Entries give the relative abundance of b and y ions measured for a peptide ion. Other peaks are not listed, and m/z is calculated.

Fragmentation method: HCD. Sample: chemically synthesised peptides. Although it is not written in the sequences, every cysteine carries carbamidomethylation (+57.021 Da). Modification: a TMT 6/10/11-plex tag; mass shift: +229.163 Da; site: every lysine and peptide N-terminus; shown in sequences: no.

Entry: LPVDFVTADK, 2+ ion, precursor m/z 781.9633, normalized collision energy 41
343.254	100	b1
376.276	88	y1
440.307	9	b2
491.303	25	y2
539.375	8	b3
562.340	33	y3
654.402	55	b4
663.387	55	y4
762.456	21	y5
801.471	24	b5
900.539	12	b6
909.524	33	y6
1024.551	21	y7
1123.620	8	y8
1187.651	6	b9
1220.672	55	y9

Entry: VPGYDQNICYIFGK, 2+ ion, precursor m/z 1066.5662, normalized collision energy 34
329.239	100	b1
376.276	11	y1
426.291	2	b2
433.297	28	y2
483.313	3	b3
580.366	39	y3
646.376	4	b4
693.450	18	y4
761.403	18	b5
856.513	15	y5
889.462	4	b6
902.451	42	y13++
1003.505	7	b7
1016.544	28	y6
1116.589	5	b8
1129.628	9	y7
1243.671	6	y8
1276.619	5	b9
1371.729	12	y9
1439.683	5	b10
1486.756	3	y10
1552.767	3	b11
1649.819	1	y11
1803.894	15	y13

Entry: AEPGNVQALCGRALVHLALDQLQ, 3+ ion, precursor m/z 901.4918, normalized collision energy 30
147.076	15	y1
260.160	17	y2
301.207	6	b1
388.219	7	y3
430.250	20	b2
503.246	6	y4
616.330	7	y5
687.367	7	y6
698.367	9	b5
741.888	6	b12++
777.406	11	b13++
797.435	6	b6
800.451	9	y7
833.948	37	b14++
883.483	100	b15++
925.494	6	b7
937.510	17	y8
952.012	78	b16++
1008.554	48	b17++
1044.073	46	b18++
1100.615	20	b19++
1137.113	6	y21++
1158.128	44	b20++
1222.157	13	b21++

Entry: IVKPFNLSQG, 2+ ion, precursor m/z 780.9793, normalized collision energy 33
204.098	9	y2
291.130	9	y3
343.254	40	b1
404.214	2	y4
442.323	23	b2
518.257	1	y5
522.354	17	b5++
579.376	100	b6++
635.918	99	b7++
665.325	2	y6
679.434	96	b8++
743.463	62	b9++
762.378	22	y7
799.581	36	b3
1043.702	4	b5
1119.636	14	y8
1157.745	8	b6
1218.704	16	y9
1270.829	4	b7
1357.861	5	b8

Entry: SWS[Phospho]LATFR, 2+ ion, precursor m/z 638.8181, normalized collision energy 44
175.119	100	y1
317.202	45	b1
322.187	18	y2
423.235	11	y3
494.272	12	y4
503.282	11	b2
607.356	11	y5

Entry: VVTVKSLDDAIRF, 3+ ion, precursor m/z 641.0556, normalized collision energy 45
166.086	7	y1
322.187	16	y2
329.239	100	b1
428.307	44	b2
435.271	7	y3
493.344	29	b5++
506.309	93	y4
529.355	43	b3
536.860	17	b6++
593.402	5	b7++
621.336	53	y5
628.423	19	b4
647.372	3	y9++
650.916	20	b8++
696.906	2	y10++
708.429	75	b9++
736.362	5	y6
743.948	12	b10++
747.430	3	y11++
796.964	4	y12++
800.490	4	b11++
849.446	3	y7
936.479	10	y8
1293.736	2	y9
1493.853	1	y11
1592.921	1	y12

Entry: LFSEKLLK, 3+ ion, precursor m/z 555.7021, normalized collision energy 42
343.254	100	b1
376.276	96	y1
480.355	31	y4++
489.360	65	y2
490.323	37	b2
532.331	37	b5++
544.876	12	y5++
577.355	16	b3
588.392	40	y6++
588.873	49	b6++
602.444	44	y3
645.415	27	b7++
661.926	77	y7++
706.397	29	b4
959.702	3	y4
1088.744	3	y5
1175.776	4	y6
1176.739	3	b6

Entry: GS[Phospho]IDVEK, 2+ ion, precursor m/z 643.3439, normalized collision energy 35
287.192	38	b1
376.276	76	y1
454.190	21	b2
505.318	40	y2
604.387	100	y3
682.301	29	b4
719.414	39	y4
781.369	7	b5
832.498	43	y5
910.412	13	b6

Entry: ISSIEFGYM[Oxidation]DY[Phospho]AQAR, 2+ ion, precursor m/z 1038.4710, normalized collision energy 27
175.119	34	y1
246.156	23	y2
343.254	100	b1
430.286	40	b2
445.252	13	y4
517.318	29	b3
630.402	52	b4
688.281	87	y5
759.445	79	b5
906.513	57	b6
963.535	22	b7
1113.407	15	y8
1126.598	18	b8
1170.429	21	y9
1317.497	18	y10
1388.661	26	b10
1733.688	17	y14

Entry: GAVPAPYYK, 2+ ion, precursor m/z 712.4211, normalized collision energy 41
287.192	18	b1
358.229	100	b2
376.276	26	y1
400.231	3	y4++
457.297	69	b3
539.339	28	y2
554.350	5	b4
625.387	18	b5
702.402	9	y3
799.455	65	y4
870.492	11	y5
885.503	3	b7
967.545	37	y6
1066.613	3	y7

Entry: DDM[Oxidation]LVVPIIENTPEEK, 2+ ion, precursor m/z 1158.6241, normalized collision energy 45
345.197	26	b1
376.276	35	y1
460.224	100	b2
505.318	17	y2
607.260	26	b3
634.361	4	y3
720.344	22	b4
731.414	59	y4
819.412	17	b5
832.461	9	y5
855.498	4	y13++
918.480	6	b6
946.504	5	y6
1075.547	4	y7
1398.768	3	y10

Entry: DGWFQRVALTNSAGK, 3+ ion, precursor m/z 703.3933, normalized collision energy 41
345.197	56	b1
376.276	100	y1
402.219	20	b2
433.297	58	y2
504.334	34	y3
510.267	25	b6++
559.801	8	b7++
588.298	51	b3
591.366	32	y4
595.319	11	b8++
651.861	4	b9++
687.407	5	y11++
702.385	5	b10++
705.409	25	y5
735.366	37	b4
759.407	12	b11++
760.941	7	y12++
802.923	7	b12++
806.457	24	y6
863.425	14	b5
882.491	27	y14++
919.541	13	y7
990.578	10	y8
1089.646	6	y9

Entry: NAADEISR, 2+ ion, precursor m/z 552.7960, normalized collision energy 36
175.119	56	y1
262.151	8	y2
344.213	23	b1
375.235	29	y3
415.250	15	b2
486.287	23	b3
504.278	76	y4
601.314	99	b4
619.305	8	y5
690.342	10	y6
730.357	100	b5
761.379	22	y7
843.441	26	b6
930.473	22	b7